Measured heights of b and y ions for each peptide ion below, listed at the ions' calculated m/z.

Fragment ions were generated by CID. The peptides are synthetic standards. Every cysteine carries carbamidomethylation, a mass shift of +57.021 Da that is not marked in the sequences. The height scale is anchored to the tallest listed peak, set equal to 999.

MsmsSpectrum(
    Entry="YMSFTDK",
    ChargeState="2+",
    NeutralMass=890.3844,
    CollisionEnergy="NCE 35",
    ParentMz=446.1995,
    peaks=[(295.111, 260, "b2"), (363.187, 10, "y3"), (382.143, 30, "b3"), (510.256, 40, "y4"), (597.288, 999, "y5"), (728.328, 80, "y6"), (745.286, 10, "b6")]
)

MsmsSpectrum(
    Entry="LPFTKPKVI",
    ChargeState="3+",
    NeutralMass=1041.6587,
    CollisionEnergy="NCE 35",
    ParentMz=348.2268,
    peaks=[(211.144, 20, "b2"), (228.663, 20, "y4^2"), (294.181, 20, "b5^2"), (342.708, 30, "b6^2"), (416.768, 90, "y7^2"), (456.318, 120, "y4"), (465.295, 999, "y8^2")]
)

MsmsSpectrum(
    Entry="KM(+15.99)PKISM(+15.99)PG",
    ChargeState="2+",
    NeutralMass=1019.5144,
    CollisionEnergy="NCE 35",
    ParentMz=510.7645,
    peaks=[(173.092, 235, "y2"), (276.138, 118, "b2"), (320.127, 39, "y3"), (351.204, 20, "b6^2"), (407.159, 39, "y4"), (424.722, 78, "b7^2"), (446.717, 157, "y8^2"), (473.248, 59, "b8^2"), (501.285, 999, "b4"), (520.244, 20, "y5"), (614.369, 59, "b5"), (701.401, 39, "b6"), (745.391, 529, "y7"), (848.437, 353, "b7"), (892.427, 274, "y8")]
)

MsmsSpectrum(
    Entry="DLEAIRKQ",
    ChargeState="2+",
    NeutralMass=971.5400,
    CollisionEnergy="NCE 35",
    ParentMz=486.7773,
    peaks=[(147.076, 100, "y1"), (229.118, 270, "b2"), (272.682, 20, "y4^2"), (275.171, 50, "y2"), (308.200, 110, "y5^2"), (358.161, 240, "b3"), (372.722, 430, "y6^2"), (413.743, 60, "b7^2"), (429.198, 999, "b4"), (431.272, 270, "y3"), (542.282, 50, "b5"), (544.357, 340, "y4"), (615.394, 779, "y5"), (698.383, 90, "b6"), (744.436, 509, "y6"), (826.478, 320, "b7")]
)

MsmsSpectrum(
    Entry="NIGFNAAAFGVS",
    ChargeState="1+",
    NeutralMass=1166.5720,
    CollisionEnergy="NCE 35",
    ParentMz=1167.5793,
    peaks=[(617.304, 20, "b6"), (688.341, 50, "b7"), (736.362, 20, "y8"), (759.378, 70, "b8"), (906.447, 190, "b9"), (940.452, 50, "y10"), (963.468, 120, "b10"), (1053.536, 30, "y11"), (1062.537, 999, "b11")]
)

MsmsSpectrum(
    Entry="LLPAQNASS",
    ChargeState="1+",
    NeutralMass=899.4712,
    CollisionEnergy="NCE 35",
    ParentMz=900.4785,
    peaks=[(506.221, 30, "y5"), (523.324, 30, "b5"), (637.367, 80, "b6"), (674.310, 999, "y7"), (708.404, 130, "b7"), (787.394, 60, "y8"), (795.436, 90, "b8")]
)

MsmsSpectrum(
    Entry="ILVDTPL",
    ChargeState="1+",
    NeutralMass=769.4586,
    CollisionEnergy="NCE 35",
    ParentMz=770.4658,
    peaks=[(227.175, 20, "b2"), (229.155, 50, "y2"), (326.244, 20, "b3"), (330.202, 100, "y3"), (441.271, 50, "b4"), (445.229, 50, "y4"), (542.318, 999, "b5"), (544.298, 30, "y5"), (639.371, 40, "b6"), (657.382, 50, "y6")]
)